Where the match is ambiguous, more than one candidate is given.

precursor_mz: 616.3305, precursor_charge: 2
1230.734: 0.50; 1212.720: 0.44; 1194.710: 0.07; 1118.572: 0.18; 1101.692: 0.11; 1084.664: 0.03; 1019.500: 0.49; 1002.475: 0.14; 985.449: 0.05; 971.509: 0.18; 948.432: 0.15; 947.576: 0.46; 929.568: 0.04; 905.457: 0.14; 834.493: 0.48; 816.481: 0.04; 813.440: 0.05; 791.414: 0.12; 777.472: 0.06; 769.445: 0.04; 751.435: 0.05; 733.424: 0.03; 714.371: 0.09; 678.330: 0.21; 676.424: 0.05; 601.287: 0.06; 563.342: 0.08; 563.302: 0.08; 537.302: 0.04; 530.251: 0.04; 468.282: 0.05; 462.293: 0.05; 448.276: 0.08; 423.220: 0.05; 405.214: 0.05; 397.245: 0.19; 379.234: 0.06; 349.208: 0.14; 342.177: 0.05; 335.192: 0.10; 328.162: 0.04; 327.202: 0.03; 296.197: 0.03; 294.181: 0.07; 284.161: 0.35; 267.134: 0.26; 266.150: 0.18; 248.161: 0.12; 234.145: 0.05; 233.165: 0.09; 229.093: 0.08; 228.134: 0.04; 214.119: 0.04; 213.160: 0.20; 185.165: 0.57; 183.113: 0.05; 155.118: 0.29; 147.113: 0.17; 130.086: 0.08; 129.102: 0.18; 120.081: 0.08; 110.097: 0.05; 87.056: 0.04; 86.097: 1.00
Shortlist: {"IVNNLDDLTSK": "near certain"}
PTMs: none; Molecular formula: C52H90N14O20; Error: +0.7 ppm; Observed mass: 1230.646 Da; Order not shown by the fragments: none
Explained peaks:
ion	m/z
immonium L/I	86.10
immonium N	87.06
y(1)-H2O	129.10
y(1)-NH3	130.09
y(1)	147.11
a(2)	185.17
b(2)	213.16
y(2)	234.15
b(3)	327.20
int VNN	328.16
y(3)	335.19
int NNL	342.18
y(4)	448.28
b(5)-NH3	537.30
y(5)	563.30
y(6)	678.33
y(7)	791.41
y(8)	905.46
y(9)-NH3	1002.48
y(9)	1019.50
y(10)	1118.57

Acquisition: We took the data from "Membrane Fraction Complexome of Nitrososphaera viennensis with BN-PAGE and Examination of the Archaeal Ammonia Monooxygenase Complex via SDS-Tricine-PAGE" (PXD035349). Source species: Nitrososphaera viennensis EN76. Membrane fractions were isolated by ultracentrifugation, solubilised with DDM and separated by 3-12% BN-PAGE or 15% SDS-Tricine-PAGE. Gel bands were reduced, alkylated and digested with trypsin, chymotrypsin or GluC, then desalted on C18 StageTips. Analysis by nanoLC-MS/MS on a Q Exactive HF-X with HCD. Recorded for this sample: strain: EN76; material: membrane fraction; medium: freshwater medium with ammonium chloride and pyruvate; setting: continuous bioreactor culture; extract: n-dodecyl-beta-D-maltoside solubilised membrane proteins, gel bands. The enzyme used for digestion was trypsin. Peaks come from MaxQuant's processed lists, in which most multiply charged fragments are given as 1+.